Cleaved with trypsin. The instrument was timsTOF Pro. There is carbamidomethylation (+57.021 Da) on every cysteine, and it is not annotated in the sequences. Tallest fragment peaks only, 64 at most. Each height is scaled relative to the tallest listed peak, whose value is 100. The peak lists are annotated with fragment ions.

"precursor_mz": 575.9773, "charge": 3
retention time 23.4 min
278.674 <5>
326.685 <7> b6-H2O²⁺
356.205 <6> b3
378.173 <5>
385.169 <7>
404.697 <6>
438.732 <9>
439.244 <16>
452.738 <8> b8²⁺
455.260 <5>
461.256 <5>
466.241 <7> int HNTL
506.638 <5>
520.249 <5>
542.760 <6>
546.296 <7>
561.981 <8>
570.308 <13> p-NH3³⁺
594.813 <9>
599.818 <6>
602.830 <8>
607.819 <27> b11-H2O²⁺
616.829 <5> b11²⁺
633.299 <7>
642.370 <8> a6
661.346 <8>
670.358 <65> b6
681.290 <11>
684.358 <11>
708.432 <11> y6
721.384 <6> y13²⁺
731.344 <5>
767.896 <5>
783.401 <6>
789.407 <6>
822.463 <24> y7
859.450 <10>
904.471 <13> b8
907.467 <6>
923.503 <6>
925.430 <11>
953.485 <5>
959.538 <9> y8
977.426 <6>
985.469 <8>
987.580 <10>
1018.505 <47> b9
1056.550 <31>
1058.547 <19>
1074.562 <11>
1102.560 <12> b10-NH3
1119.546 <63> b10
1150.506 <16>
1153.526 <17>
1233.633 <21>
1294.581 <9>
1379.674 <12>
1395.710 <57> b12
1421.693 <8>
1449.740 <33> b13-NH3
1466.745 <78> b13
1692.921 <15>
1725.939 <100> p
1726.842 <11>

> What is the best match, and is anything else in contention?
RQAVTNPHNTLYAIK
Probability: 99%
Also possible: nothing close

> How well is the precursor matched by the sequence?
Calc. m/z 575.9847, error -12.8 ppm.

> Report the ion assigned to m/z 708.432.
m/z: 708.432 | Ion: y6 | Description: the last 6 residues (TLYAIK), charge 1+